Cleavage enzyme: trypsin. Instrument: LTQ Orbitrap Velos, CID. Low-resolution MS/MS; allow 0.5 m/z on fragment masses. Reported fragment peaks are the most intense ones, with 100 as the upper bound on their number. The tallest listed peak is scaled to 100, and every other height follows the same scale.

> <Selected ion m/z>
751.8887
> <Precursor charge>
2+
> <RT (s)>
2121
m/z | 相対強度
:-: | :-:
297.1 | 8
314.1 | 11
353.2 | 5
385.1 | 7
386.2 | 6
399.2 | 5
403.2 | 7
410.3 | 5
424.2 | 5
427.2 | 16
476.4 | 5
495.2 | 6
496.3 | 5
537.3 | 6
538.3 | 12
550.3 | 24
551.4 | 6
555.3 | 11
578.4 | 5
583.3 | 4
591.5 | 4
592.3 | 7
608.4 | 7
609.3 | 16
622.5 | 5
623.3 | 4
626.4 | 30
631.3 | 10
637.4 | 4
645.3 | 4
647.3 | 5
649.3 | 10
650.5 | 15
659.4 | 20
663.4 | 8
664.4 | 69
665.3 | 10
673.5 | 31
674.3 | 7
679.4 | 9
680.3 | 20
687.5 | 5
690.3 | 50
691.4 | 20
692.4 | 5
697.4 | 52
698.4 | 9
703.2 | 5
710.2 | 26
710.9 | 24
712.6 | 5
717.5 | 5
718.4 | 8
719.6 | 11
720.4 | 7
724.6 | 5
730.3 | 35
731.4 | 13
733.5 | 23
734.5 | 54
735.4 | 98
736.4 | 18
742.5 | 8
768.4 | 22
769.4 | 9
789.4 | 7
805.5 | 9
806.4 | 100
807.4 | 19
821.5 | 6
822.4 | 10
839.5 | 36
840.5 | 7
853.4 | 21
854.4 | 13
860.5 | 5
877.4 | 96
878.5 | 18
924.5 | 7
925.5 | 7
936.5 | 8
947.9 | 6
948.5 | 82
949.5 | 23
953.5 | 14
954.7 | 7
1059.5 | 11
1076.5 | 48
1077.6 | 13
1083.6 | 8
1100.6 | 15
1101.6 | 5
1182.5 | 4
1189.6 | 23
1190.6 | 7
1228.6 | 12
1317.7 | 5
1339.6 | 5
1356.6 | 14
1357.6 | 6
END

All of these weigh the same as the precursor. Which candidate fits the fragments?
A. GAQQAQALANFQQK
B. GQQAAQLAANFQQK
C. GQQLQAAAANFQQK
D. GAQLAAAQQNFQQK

C.

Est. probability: 0.99
Fragment matches: y7 = 806.4, y6 = 735.4, y8 = 877.4, y9 = 948.5, y5 = 664.4, b7 = 697.4, y10 = 1076.5, b9 = 839.5, b6 = 626.4, y4 = 550.3, y11 = 1189.6, y9 isotope = 949.5, b8 = 768.4, b7-NH3 = 680.3, y12++ = 659.4, y7 isotope = 807.4, y8 isotope = 878.5, y6 isotope = 736.4, b4 = 427.2, b6-NH3 = 609.3, b11 = 1100.6, b10 = 953.5, b13 = 1356.6, y10 isotope = 1077.6, b5-NH3 = 538.3, b12 = 1228.6, b5 = 555.3, y10-NH3 = 1059.5, b3 = 314.1, b9-NH3 = 822.4, y5 isotope = 665.3, b7-H2O = 679.4, b7 isotope = 698.4, b8 isotope = 769.4, b10-NH3 = 936.5, y6-NH3 = 718.4, b3-NH3 = 297.1, b11-NH3 = 1083.6, y3 = 403.2, y7-NH3 = 789.4, b9 isotope = 840.5, b10 isotope = 954.7, y11 isotope = 1190.6, b6-H2O = 608.4, b9-H2O = 821.5, b13 isotope = 1357.6, y4 isotope = 551.4, b5-H2O = 537.3, b4-NH3 = 410.3, b11 isotope = 1101.6, y5-NH3 = 647.3, y12 = 1317.7, y8-NH3 = 860.5, y6-H2O = 717.5, b13-NH3 = 1339.6, a4 = 399.2